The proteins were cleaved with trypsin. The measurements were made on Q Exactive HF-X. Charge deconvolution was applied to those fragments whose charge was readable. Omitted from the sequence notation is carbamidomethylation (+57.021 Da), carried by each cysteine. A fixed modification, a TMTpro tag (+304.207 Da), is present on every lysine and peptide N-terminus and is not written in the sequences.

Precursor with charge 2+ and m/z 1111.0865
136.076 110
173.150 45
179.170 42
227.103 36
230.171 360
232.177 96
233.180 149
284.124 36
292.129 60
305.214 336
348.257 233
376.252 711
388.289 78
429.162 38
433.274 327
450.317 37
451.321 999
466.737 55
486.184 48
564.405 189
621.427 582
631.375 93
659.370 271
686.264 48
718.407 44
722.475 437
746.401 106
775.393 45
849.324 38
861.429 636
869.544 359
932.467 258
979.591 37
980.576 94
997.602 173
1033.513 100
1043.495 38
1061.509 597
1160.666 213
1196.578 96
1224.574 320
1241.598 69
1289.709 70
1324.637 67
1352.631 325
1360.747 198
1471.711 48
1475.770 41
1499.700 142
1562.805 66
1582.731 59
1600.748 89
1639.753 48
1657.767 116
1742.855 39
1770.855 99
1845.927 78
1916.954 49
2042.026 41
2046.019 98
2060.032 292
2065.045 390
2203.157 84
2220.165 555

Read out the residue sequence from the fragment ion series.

The precursor has m/z 1111.0865 and charge 2+, which gives a neutral mass of 2220.158 Da.

y series, read from the C-terminus, starting from water plus a proton (19.018):
y1 451.321: +432.303 = K(+304.21)
y2 564.405: +113.084 = L/I
y3 621.427: +57.022 = G
y4 722.475: +101.048 = T
y5 869.544: +147.069 = F
y6 997.602: +128.058 = Q
y7 1160.666: +163.064 = Y
y8 1289.709: +129.043 = possibly E
y9 1360.747: +71.038 = A
y10 1475.770: +115.023 = D
y11 1562.805: +87.035 = S
y? 1845.927: +283.122 = maybe P + W; order not shown
From: last y ion; to: whole peptide (MH+); difference: 375.24 = A with the terminal +304.21

b ladder from the N-terminus, baseline proton = 1.007:
b1 376.252: +375.245 = A with the terminal +304.21
b2 433.274: +57.022 = G
b4 659.370: +226.096 = maybe E + P; order not shown
b5 746.401: +87.031 = S
b6 861.429: +115.028 = D
b7 932.467: +71.038 = A
b8 1061.509: +129.042 = possibly E
b9 1224.574: +163.065 = Y
b10 1352.631: +128.057 = Q
b11 1499.700: +147.069 = F
b12 1600.748: +101.048 = T
b13 1657.767: +57.019 = G
b14 1770.855: +113.088 = L/I
Remainder from the last b ion to MH+ minus water: 432.30 = K(+304.21)

Combined: AG<226.096>SDA<129.042>YQFTGLK. These steps give only the mass of each gap. I and L are not distinguished.

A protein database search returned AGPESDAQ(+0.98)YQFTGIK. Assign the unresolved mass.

226.096 Da is PE, whose residues add up to 226.095.
129.042 Da is Q(+0.98), whose residues add up to 129.043.
The peptide's calculated mass is 2220.156 Da.

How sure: confident, 99%
Interpreted peaks: 136.076 = immonium Y; 227.103 = int(PE); 284.124 = int(GPE); 292.129 = int(YQ); 305.214 = tag ion; 348.257 = a1; 376.252 = b1; 429.162 = int(PESD); 433.274 = b2; 451.321 = y1; 564.405 = y2; 621.427 = y3; 631.375 = a4; 659.370 = b4; 718.407 = a5; 722.475 = y4; 746.401 = b5; 861.429 = b6; 869.544 = y5; 932.467 = b7; 979.591 = y6-H2O; 980.576 = y6-NH3; 997.602 = y6; 1033.513 = a8; 1043.495 = b8-H2O; 1061.509 = b8; 1160.666 = y7; 1196.578 = a9; 1224.574 = b9; 1289.709 = y8; 1324.637 = a10; 1352.631 = b10; 1360.747 = y9; 1471.711 = a11; 1475.770 = y10; 1499.700 = b11; 1562.805 = y11; 1582.731 = b12-H2O; 1600.748 = b12; 1639.753 = b13-H2O; 1657.767 = b13; 1742.855 = a14; 1770.855 = b14; 1845.927 = y14